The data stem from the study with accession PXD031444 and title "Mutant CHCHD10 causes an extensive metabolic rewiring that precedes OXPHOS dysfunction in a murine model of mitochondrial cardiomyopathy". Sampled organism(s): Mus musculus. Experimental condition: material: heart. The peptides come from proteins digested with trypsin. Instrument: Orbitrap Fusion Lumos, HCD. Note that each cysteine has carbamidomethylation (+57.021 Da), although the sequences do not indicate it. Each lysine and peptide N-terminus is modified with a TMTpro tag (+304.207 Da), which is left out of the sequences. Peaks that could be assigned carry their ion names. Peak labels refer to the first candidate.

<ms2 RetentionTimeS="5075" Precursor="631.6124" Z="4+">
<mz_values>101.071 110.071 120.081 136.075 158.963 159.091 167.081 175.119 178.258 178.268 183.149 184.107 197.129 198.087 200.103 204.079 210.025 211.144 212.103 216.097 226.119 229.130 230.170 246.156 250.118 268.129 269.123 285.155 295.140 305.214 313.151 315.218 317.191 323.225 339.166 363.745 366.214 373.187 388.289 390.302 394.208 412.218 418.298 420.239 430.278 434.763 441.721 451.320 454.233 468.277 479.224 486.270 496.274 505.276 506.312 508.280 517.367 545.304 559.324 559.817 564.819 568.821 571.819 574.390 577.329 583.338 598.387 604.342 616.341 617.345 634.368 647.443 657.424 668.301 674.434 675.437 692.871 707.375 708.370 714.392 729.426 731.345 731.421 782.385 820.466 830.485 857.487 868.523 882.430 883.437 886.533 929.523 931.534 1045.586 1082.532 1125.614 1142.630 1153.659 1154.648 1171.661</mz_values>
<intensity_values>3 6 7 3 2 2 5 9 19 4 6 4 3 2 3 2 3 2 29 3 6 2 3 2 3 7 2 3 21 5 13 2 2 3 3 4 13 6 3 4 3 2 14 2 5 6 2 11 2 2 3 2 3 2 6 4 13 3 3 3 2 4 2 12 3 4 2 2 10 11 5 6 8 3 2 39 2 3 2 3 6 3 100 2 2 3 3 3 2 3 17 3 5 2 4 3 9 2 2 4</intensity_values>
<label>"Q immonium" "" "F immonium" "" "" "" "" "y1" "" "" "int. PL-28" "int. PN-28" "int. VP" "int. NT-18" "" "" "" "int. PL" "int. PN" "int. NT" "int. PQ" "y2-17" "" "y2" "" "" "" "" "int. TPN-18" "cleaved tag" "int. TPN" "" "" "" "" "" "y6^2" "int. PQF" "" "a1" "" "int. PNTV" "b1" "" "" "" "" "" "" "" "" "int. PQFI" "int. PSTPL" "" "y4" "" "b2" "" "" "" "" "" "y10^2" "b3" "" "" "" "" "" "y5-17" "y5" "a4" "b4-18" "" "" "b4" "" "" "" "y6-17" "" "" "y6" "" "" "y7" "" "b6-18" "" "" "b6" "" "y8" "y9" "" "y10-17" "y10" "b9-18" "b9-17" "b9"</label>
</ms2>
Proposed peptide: LVGTPNPSTPLPNTVPQFIAR (confidence 99%)
Modifications: only the fixed ones
Molecular formula: C109[13C]7H188N28[15N]2O32
Calculated monoisotopic mass: 2522.4181 Da
Precursor error: +0.9 ppm
Share of listed intensity explained: 67%
Bonds covered: 15 of 20
Taxon: Mus musculus
Residues the ladder does not order: P5-N6, P7-T9, P10-L11, F18-I19